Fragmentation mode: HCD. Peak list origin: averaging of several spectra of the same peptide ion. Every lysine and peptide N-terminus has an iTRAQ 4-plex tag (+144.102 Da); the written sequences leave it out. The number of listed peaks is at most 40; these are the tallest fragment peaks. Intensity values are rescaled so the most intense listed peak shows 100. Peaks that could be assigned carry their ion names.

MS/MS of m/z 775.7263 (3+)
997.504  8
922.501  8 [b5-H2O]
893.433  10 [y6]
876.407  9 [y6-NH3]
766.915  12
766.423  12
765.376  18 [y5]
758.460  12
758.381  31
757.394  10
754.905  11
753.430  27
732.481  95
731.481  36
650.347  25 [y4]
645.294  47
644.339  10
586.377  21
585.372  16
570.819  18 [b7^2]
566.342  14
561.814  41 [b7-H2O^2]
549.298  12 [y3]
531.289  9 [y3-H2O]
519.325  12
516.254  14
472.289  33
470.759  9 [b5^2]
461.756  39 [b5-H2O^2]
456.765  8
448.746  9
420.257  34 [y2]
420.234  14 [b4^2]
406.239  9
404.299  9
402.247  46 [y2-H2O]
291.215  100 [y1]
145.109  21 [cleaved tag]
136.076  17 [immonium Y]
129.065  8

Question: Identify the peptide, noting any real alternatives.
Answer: KYMQTLSYEQDTEEK, probability 99%